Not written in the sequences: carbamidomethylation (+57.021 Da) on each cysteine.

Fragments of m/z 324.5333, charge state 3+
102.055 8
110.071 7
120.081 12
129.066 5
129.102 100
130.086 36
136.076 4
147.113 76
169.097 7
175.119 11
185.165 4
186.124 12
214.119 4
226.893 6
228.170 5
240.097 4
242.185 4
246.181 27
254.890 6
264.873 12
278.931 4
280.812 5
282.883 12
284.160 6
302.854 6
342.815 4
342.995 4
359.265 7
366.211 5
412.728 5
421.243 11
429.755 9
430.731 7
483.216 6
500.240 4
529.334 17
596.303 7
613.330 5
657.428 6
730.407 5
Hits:
1) LKEQNLVK (prob. 0.99)
Chemical formula: C43H78N12O13
Monoisotopic mass: 970.5811 Da
Precursor mass error: -3.1 ppm
Intensity explained: 62%
Bonds covered: 5 of 7
Protein: Protein HIRA (Hira, Q61666)
Residues: 592-599
Observed mass: 970.578 Da
Order not fixed by the main ion series: E3-N5
Annotated peaks:
102.055 8 imm. E
110.071 7 unknown
120.081 12 unknown
129.066 5 unknown
129.102 100 y1-18
130.086 36 y1-17
136.076 4 unknown
147.113 76 y1
169.097 7 unknown
175.119 11 unknown
185.165 4 unknown
186.124 12 unknown
214.119 4 unknown
226.893 6 unknown
228.170 5 y2-18
240.097 4 unknown
242.185 4 b2
246.181 27 y2
254.890 6 unknown
264.873 12 unknown
278.931 4 unknown
280.812 5 unknown
282.883 12 unknown
284.160 6 unknown
302.854 6 unknown
342.815 4 unknown
342.995 4 unknown
359.265 7 y3
366.211 5 unknown
412.728 5 unknown
421.243 11 y7-17^2
429.755 9 y7^2
430.731 7 unknown
483.216 6 unknown
500.240 4 unknown
529.334 17 unknown
596.303 7 b5-17
613.330 5 b5
657.428 6 unknown
730.407 5 y6

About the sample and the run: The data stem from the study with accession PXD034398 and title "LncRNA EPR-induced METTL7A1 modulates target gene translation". In terms of species, the sample is from Mus musculus. The sample was digested using trypsin. Instrument used: Q Exactive.